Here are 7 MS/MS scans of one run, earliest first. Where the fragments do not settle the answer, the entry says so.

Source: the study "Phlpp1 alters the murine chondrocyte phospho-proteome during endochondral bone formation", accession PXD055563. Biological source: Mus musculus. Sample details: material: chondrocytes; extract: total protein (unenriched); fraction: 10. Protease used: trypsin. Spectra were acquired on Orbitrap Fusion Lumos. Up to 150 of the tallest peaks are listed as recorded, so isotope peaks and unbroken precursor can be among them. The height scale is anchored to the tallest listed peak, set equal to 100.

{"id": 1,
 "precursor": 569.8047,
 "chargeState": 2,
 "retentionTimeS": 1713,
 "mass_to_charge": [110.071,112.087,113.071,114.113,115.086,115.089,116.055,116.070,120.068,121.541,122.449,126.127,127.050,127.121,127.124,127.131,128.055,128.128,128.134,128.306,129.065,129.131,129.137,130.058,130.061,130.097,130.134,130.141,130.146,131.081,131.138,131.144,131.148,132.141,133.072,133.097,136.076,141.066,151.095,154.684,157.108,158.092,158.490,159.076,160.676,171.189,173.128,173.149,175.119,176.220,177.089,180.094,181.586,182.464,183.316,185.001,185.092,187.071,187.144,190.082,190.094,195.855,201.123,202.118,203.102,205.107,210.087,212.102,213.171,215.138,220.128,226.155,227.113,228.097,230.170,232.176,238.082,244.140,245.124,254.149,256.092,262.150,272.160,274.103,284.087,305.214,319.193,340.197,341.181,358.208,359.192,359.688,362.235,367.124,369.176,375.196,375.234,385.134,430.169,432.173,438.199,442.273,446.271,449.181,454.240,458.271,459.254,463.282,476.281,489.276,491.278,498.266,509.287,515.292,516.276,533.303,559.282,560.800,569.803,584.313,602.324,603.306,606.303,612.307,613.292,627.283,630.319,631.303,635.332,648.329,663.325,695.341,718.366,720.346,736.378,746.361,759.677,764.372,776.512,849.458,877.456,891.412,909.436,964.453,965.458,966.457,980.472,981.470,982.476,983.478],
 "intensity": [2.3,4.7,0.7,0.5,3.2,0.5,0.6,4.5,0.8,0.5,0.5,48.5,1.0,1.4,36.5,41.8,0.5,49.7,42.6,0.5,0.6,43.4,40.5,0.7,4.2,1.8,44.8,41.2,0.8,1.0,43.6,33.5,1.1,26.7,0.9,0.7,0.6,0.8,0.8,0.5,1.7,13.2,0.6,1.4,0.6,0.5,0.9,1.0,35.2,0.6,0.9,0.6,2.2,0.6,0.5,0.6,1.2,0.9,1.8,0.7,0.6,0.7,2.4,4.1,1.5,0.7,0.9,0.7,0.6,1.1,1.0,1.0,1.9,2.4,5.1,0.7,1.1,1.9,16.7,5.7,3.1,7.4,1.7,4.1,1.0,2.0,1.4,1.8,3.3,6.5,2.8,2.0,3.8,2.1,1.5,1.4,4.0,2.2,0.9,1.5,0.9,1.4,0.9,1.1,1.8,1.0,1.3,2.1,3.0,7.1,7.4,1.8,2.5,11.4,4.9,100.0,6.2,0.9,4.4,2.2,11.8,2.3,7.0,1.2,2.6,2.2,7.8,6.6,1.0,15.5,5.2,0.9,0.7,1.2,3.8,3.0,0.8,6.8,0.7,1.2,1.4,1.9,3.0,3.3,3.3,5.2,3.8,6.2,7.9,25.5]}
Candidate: [+304.2071]-GEN[+0.9840]GTLSR - 99%
Intensity explained: 81% | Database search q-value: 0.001
Fragment assignments: immonium R-17 = 112.09; tag reporter = 126.13; tag reporter = 127.12; tag reporter = 127.12; tag reporter = 127.13; tag reporter = 128.13; tag reporter = 128.13; tag reporter = 129.13; tag reporter = 129.14; tag reporter = 130.13; tag reporter = 130.14; tag reporter = 130.15; GT-28 internal = 131.08; tag reporter = 131.14; tag reporter = 131.14; tag reporter = 131.15; tag reporter = 132.14; GT-18 internal = 141.07; y1-18 = 157.11; y1-17 = 158.09; GT internal = 159.08; LS-28 internal = 173.13; y1 = 175.12; TL-28 internal = 187.14; LS internal = 201.12; TL internal = 215.14; y2-18 = 244.14; y2-17 = 245.12; GTL-18 internal = 254.15; N[+0.9840]GT-18 internal = 256.09; y2 = 262.15; GTL internal = 272.16; N[+0.9840]GT internal = 274.10; whole tag = 305.21; y3-17 = 358.21; GTLS internal = 359.19; b1 = 362.24; y3 = 375.23; y4-18 = 458.27; y4-17 = 459.25; a2 = 463.28; y4 = 476.28; b2 = 491.28; y5-18 = 515.29; y5-17 = 516.28; y5 = 533.30; precursor-18^2 = 560.80; precursor^2 = 569.80; b3 = 606.30; y6-18 = 630.32; y6-17 = 631.30; a4 = 635.33; y6 = 648.33; b4 = 663.33; a5 = 736.38; b5-18 = 746.36; b5 = 764.37; a6 = 849.46; b6 = 877.46

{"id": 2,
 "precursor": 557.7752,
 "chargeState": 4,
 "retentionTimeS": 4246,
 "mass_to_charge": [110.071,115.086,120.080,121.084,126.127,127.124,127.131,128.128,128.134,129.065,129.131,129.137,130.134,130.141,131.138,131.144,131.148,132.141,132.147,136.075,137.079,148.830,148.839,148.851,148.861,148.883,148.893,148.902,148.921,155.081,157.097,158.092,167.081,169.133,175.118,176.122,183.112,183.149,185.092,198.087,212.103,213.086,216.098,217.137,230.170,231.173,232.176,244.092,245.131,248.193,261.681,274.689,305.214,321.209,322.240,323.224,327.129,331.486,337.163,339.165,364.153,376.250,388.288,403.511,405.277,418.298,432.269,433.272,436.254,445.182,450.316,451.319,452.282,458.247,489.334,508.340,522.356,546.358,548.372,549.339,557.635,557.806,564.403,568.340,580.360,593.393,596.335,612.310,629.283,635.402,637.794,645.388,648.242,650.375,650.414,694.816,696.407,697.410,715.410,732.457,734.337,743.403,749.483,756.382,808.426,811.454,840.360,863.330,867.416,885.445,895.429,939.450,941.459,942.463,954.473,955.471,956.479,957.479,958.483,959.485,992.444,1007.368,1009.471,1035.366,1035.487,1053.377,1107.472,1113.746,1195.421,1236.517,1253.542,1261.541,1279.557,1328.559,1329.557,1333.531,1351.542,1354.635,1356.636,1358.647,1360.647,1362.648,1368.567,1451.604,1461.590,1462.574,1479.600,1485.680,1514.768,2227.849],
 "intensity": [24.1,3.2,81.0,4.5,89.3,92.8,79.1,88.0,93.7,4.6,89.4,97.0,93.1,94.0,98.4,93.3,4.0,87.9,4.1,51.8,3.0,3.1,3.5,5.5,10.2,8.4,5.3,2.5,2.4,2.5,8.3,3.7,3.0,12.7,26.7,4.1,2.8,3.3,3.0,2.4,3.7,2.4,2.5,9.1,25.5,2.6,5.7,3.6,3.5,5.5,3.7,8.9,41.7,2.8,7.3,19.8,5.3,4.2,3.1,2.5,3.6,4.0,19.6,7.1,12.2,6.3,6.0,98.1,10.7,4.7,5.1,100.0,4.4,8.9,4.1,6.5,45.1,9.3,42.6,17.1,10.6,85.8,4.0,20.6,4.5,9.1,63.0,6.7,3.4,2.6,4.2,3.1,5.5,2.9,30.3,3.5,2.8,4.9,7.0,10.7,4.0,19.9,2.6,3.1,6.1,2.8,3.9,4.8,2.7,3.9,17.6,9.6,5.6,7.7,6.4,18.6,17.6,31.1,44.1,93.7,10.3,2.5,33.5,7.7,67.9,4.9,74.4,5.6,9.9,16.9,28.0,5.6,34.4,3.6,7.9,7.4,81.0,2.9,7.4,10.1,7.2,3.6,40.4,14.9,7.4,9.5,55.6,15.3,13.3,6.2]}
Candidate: [+304.2071]-QYFPNDEDQVGAAK[+304.2071] plus a calcium ion in place of two protons (+37.947 Da), site not determined - 90%
Fragment assignments: immonium F = 120.08; immonium F 13C = 121.08; tag reporter = 126.13; tag reporter = 127.12; tag reporter = 127.13; tag reporter = 128.13; tag reporter = 128.13; GA internal = 129.07; tag reporter = 129.13; tag reporter = 129.14; tag reporter = 130.13; tag reporter = 130.14; tag reporter = 131.14; tag reporter = 131.14; tag reporter = 131.15; tag reporter = 132.14; tag reporter = 132.15; immonium Y = 136.08; immonium Y 13C = 137.08; VG internal = 157.10; PN internal = 212.10; DQ-28 internal = 216.10; DQ internal = 244.09; y2^2 = 261.68; whole tag = 305.21; a1 = 405.28; b1 = 433.27; y1 = 451.32; y2 = 522.36; a2 = 568.34; y3 = 593.39; b2 = 596.34; y9-17^2 = 629.28; y9^2 = 637.79; y4 = 650.41; y10^2 = 694.82; a3 = 715.41; y5-17 = 732.46; y11-18^2 = 734.34; b3 = 743.40; y5 = 749.48; b6 = 1107.47; b7 = 1236.52; b8-18 = 1333.53; b8 = 1351.54; a9 = 1451.60; b9-18 = 1461.59; b9-17 = 1462.57; b9 = 1479.60; y11 = 1485.68

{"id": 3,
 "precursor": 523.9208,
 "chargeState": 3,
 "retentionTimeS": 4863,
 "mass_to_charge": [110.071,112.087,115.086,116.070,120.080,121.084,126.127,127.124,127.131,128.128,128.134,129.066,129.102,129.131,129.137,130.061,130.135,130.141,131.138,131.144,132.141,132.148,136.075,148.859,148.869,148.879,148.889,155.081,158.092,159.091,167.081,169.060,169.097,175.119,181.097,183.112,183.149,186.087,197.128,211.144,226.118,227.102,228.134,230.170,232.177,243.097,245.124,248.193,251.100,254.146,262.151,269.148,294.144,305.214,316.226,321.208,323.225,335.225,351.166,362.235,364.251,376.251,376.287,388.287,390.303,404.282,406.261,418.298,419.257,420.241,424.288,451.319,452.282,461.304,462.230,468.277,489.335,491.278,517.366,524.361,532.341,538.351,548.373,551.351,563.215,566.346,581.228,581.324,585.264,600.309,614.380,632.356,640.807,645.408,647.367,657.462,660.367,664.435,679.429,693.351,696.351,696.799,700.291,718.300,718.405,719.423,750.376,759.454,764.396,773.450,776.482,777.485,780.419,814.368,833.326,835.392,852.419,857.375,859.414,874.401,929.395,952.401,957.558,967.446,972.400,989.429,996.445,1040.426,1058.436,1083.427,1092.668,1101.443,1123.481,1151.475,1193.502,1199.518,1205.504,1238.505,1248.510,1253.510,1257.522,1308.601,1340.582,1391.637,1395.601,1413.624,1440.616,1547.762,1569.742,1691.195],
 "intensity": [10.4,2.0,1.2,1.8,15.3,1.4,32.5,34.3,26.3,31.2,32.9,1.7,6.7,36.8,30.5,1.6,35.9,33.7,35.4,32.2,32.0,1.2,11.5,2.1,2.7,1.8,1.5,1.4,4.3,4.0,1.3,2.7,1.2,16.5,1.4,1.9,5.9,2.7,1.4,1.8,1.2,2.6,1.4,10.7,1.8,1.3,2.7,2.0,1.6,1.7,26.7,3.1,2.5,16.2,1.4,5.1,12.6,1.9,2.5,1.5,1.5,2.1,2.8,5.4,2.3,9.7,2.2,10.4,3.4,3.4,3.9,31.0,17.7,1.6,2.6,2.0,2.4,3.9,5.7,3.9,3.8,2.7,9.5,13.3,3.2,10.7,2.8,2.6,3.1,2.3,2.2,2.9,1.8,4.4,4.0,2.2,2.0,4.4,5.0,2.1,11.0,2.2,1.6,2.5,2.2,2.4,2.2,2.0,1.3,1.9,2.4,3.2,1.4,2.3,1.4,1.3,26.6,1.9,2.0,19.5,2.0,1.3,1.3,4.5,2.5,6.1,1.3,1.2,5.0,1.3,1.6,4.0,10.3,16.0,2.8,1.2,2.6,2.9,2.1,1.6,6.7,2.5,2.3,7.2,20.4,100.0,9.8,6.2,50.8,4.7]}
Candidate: [+304.2071]-FEDYLNAESR plus a sodium ion in place of a proton (+21.982 Da), site not determined - 90%
Fragment assignments: immonium R-17 = 112.09; immonium F = 120.08; immonium F 13C = 121.08; tag reporter = 126.13; tag reporter = 127.12; tag reporter = 127.13; tag reporter = 128.13; tag reporter = 128.13; tag reporter = 129.13; tag reporter = 129.14; tag reporter = 130.14; tag reporter = 130.14; tag reporter = 131.14; tag reporter = 131.14; tag reporter = 132.14; tag reporter = 132.15; immonium Y = 136.08; y1-17 = 158.09; y1 = 175.12; y2-17 = 245.12; y2 = 262.15; whole tag = 305.21; a1 = 424.29; b1 = 452.28; YLNA internal = 462.23; y5-17 = 581.23; b2 = 581.32; b3 = 696.35; y7-17 = 857.38; b4 = 859.41; y7 = 874.40; y8-17 = 972.40; y8 = 989.43; y9-17 = 1101.44; b8 = 1308.60; precursor = 1569.74

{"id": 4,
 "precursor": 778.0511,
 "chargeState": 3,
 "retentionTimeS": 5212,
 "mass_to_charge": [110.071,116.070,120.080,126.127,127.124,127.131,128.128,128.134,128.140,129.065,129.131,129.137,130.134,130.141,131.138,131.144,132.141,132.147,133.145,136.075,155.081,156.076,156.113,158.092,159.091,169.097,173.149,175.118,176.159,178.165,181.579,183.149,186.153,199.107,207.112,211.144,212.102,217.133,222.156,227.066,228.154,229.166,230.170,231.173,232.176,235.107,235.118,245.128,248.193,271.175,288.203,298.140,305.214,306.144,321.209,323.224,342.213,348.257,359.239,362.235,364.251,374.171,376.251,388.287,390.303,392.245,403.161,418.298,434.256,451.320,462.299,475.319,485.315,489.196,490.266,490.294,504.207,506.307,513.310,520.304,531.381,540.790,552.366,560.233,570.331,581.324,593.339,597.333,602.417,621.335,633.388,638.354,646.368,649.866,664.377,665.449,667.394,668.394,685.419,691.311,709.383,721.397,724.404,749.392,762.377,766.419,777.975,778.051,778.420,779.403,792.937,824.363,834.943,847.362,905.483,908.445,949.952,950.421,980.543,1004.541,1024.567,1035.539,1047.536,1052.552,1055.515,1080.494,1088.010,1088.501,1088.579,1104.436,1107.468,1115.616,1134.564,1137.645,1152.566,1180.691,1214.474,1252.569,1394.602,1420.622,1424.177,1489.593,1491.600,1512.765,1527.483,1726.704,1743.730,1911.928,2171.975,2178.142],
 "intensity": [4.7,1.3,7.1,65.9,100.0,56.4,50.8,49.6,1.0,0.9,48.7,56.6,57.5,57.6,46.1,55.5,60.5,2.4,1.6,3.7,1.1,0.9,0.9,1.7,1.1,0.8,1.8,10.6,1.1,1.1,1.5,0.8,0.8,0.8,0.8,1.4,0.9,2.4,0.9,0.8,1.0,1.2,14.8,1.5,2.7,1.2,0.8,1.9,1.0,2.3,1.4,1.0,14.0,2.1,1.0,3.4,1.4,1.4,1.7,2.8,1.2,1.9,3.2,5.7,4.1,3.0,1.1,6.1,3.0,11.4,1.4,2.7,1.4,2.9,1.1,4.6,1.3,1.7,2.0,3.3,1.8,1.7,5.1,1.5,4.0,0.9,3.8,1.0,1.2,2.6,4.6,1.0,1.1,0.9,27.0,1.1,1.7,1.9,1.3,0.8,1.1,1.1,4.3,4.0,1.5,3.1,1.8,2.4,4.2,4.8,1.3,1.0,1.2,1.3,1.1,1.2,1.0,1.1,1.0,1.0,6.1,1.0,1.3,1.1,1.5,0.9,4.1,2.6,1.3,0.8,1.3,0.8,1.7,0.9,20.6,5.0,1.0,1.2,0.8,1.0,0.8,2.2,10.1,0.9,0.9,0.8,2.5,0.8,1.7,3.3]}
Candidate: [+304.2071]-EFGASEC[+57.0215]ISPQDFSK[+304.2071] plus a sodium ion in place of a proton (+21.982 Da), site not determined - 40%
Fragment assignments: immonium F = 120.08; tag reporter = 126.13; tag reporter = 127.12; tag reporter = 127.13; tag reporter = 128.13; tag reporter = 128.13; tag reporter = 128.14; tag reporter = 129.13; tag reporter = 129.14; tag reporter = 130.13; tag reporter = 130.14; tag reporter = 131.14; tag reporter = 131.14; tag reporter = 132.14; tag reporter = 132.15; tag reporter = 133.15; whole tag = 305.21; b1 = 434.26; y1 = 451.32; b2 = 581.32; y3-17 = 668.39; y3 = 685.42; b4 = 709.38; precursor^3 = 778.05; y14^2 = 949.95; y6 = 1047.54; y7 = 1134.56

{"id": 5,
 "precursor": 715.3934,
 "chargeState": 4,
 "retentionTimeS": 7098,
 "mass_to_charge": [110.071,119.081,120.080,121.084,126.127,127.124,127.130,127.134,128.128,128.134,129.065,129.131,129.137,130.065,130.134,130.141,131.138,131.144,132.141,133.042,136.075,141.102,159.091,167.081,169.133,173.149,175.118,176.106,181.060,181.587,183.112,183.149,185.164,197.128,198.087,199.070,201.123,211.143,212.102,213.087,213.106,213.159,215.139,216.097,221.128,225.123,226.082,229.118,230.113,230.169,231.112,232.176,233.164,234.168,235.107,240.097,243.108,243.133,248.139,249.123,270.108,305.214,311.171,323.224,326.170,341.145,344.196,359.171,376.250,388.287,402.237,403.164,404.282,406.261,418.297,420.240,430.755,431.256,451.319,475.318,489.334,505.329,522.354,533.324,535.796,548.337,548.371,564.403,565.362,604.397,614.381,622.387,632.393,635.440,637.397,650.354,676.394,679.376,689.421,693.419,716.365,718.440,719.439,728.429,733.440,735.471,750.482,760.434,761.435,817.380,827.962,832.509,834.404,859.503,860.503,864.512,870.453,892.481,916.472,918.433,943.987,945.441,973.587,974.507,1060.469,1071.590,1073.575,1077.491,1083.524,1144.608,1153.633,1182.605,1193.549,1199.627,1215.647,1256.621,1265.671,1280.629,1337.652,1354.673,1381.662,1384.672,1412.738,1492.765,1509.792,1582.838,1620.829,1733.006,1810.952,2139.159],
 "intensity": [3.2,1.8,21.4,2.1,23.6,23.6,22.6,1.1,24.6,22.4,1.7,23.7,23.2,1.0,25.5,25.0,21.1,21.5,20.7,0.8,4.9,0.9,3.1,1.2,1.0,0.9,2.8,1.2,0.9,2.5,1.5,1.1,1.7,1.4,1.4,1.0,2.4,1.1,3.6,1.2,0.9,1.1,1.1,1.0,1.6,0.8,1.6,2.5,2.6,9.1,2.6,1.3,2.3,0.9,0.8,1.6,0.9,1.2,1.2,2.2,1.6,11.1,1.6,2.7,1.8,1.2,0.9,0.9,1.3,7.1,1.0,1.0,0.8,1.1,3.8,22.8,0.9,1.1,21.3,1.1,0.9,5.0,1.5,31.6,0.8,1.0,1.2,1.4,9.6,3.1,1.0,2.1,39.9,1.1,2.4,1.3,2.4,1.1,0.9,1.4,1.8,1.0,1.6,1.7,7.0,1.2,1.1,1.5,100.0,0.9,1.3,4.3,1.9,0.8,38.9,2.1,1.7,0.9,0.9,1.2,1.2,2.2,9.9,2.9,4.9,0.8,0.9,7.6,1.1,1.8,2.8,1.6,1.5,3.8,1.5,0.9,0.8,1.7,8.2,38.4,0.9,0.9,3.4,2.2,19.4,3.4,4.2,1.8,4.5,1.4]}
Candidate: [+304.2071]-DIVEVLFTQPNVELNQQNK[+304.2071] with a sodium ion in place of a proton (+21.982 Da); the site is not settled - 90%
Fragment assignments: immonium F = 120.08; immonium F 13C = 121.08; tag reporter = 126.13; tag reporter = 127.12; tag reporter = 127.13; tag reporter = 127.13; tag reporter = 128.13; tag reporter = 128.13; tag reporter = 129.13; tag reporter = 129.14; tag reporter = 130.13; tag reporter = 130.14; tag reporter = 131.14; tag reporter = 131.14; tag reporter = 132.14; IV-28 internal = 185.16; VE-28 internal = 201.12; PN internal = 212.10; PN internal 13C = 213.11; IV internal = 213.16; FT-28 internal = 221.13; VE internal = 229.12; TQ internal = 230.11; FT-18 internal = 231.11; NQ internal = 243.11; FT internal = 249.12; whole tag = 305.21; PNV internal = 311.17; b1 = 420.24; y1 = 451.32; a2 = 505.33; b2 = 533.32; y2-17 = 548.34; y2 = 565.36; a3 = 604.40; b3-18 = 614.38; b3 = 632.39; y3-17 = 676.39; y3 = 693.42; a4 = 733.44; b4 = 761.44; a5 = 832.51; b5 = 860.50; b6 = 973.59; y7-17 = 1182.61; y7 = 1199.63; y9 = 1412.74; y10-17 = 1492.77; y10 = 1509.79; y11-17 = 1620.83; b13 = 1810.95

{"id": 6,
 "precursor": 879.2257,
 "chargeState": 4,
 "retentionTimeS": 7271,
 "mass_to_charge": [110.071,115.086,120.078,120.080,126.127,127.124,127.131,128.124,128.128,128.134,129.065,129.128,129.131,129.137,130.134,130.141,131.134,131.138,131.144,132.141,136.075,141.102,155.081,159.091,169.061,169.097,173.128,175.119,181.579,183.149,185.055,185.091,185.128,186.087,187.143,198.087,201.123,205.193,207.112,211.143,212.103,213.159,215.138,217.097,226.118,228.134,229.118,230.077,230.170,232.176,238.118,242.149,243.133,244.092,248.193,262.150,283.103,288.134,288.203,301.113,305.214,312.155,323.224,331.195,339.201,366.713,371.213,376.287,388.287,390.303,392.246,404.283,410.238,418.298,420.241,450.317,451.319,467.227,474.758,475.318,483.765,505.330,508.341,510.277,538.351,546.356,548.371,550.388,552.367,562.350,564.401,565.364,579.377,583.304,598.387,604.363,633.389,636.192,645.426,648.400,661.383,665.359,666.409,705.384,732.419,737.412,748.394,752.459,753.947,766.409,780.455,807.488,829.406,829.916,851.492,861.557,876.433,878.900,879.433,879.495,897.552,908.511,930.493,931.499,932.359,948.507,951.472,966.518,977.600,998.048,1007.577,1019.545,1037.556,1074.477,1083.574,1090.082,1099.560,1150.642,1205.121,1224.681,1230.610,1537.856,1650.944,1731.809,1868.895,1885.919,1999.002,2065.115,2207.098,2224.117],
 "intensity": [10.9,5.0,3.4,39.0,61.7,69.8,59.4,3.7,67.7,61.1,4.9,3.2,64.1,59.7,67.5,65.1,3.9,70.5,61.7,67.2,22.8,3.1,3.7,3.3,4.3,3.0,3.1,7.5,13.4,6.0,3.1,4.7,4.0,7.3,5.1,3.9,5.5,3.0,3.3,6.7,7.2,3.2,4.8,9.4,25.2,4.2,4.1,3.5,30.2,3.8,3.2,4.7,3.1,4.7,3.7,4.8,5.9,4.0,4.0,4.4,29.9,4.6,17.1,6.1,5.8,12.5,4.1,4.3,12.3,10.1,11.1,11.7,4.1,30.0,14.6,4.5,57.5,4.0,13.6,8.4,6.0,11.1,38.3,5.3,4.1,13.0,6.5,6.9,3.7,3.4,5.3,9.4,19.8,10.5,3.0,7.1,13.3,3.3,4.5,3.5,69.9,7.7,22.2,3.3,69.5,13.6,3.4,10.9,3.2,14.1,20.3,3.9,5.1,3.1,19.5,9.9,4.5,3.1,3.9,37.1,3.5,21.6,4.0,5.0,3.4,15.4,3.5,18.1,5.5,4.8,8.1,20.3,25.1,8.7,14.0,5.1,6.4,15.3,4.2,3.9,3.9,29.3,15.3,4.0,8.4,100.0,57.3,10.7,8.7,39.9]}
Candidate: [+304.2071]-LQDAFSAIGQNADLDLPQIAVVGGQSAGK[+304.2071] + a sodium ion in place of a proton (+21.982 Da) (site open) - 90%
Fragment assignments: immonium F = 120.08; tag reporter = 126.13; tag reporter = 127.12; tag reporter = 127.13; tag reporter = 128.12; tag reporter = 128.13; tag reporter = 128.13; AG internal = 129.07; tag reporter = 129.13; tag reporter = 129.13; tag reporter = 129.14; tag reporter = 130.13; tag reporter = 130.14; tag reporter = 131.13; tag reporter = 131.14; tag reporter = 131.14; tag reporter = 132.14; LP-28 internal = 183.15; AI internal = 185.13; GQ internal = 186.09; LD-28 internal = 201.12; LP internal = 211.14; PQ internal = 226.12; LD internal = 229.12; QI internal = 242.15; QD internal = 244.09; whole tag = 305.21; LPQ internal = 339.20; a1 = 390.30; PQIA internal = 410.24; b1 = 418.30; y1 = 451.32; y2 = 508.34; b2 = 546.36; y3-17 = 562.35; y3 = 579.38; a3 = 633.39; y4-18 = 648.40; b3 = 661.38; y4 = 666.41; b4 = 732.42; y6 = 851.49; y7 = 908.51; b6-18 = 948.51; b6 = 966.52; y8 = 1007.58; b7-18 = 1019.55; b7 = 1037.56; y19^2 = 1090.08; b8 = 1150.64; b15-17 = 1868.90; b15 = 1885.92; b16 = 1999.00; y18 = 2065.12; b18-17 = 2207.10; b18 = 2224.12

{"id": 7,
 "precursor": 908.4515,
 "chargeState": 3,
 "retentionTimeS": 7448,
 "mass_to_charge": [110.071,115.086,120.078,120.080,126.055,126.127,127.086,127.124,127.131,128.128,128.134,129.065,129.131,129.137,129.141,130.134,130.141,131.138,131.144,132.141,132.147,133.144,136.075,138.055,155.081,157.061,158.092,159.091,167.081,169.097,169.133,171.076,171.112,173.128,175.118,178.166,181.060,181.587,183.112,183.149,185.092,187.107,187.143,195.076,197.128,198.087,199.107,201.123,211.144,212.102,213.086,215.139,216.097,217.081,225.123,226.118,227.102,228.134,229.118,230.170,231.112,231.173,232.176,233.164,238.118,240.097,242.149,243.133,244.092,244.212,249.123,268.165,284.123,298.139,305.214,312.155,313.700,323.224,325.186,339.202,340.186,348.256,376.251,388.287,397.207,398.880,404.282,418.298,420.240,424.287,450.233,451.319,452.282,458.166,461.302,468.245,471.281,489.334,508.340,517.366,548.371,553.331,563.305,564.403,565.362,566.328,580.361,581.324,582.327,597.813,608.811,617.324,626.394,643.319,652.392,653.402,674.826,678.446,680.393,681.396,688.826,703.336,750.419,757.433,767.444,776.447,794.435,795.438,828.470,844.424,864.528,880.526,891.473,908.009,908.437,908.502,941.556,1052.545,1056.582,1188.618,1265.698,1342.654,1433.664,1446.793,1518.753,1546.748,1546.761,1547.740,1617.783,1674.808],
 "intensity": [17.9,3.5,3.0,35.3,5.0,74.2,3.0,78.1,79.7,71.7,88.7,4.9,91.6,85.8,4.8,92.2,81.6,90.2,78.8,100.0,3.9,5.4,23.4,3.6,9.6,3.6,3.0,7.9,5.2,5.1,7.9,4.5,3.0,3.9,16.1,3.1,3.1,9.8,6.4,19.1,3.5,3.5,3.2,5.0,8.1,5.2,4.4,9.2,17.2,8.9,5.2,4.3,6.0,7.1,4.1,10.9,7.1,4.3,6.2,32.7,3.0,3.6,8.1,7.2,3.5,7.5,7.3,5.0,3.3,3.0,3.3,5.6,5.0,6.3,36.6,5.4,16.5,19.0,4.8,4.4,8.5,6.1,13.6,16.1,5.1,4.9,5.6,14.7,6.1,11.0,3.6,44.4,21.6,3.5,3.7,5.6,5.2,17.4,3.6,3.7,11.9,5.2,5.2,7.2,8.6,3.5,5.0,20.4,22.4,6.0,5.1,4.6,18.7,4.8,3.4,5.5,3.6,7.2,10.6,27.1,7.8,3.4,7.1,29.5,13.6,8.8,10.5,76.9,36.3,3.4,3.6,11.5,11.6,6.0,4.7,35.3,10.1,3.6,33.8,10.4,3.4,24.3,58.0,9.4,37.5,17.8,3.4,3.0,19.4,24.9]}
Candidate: [+304.2071]-AIHMALDC[+57.0215]C[+57.0215]GIAGPLEQFISDT - 90%
Intensity explained: 62% | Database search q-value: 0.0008
Fragment assignments: immonium H = 110.07; immonium F = 120.08; tag reporter = 126.13; tag reporter = 127.12; tag reporter = 127.13; tag reporter = 128.13; tag reporter = 128.13; tag reporter = 129.13; tag reporter = 129.14; tag reporter = 129.14; tag reporter = 130.13; tag reporter = 130.14; tag reporter = 131.14; tag reporter = 131.14; tag reporter = 132.14; tag reporter = 132.15; tag reporter = 133.14; y2-18 = 217.08; AGP internal = 226.12; GIA internal = 242.15; GPL internal = 268.17; whole tag = 305.21; b3^2 = 313.70; IAGP internal = 339.20; PLE internal = 340.19; a1 = 348.26; b1 = 376.25; GPLE internal = 397.21; PLEQ internal = 468.25; b6^2 = 471.28; b2 = 489.33; b8^2 = 608.81; b3 = 626.39; b9^2 = 688.83; b4 = 757.43; b5 = 828.47; precursor^3 = 908.44; b6 = 941.56; b7 = 1056.58; b10 = 1433.66; a11 = 1518.75; b11 = 1546.75; b11 13C = 1547.74; b12 = 1617.78; b13 = 1674.81